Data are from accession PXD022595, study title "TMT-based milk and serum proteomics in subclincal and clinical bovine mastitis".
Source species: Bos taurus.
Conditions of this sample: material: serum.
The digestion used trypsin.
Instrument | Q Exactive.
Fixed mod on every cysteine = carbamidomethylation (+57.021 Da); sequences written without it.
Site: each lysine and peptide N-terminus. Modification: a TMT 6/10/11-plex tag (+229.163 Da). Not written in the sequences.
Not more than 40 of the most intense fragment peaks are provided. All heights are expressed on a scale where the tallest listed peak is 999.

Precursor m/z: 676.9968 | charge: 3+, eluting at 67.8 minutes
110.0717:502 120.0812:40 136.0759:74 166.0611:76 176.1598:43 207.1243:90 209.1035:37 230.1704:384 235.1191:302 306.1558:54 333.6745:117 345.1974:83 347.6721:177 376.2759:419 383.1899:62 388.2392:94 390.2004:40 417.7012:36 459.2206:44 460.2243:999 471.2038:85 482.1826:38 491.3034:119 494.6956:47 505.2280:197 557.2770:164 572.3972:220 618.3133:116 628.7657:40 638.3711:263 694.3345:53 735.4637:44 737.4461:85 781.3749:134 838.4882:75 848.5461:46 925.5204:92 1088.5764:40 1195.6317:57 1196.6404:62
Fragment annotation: -
Suggested sequence: none found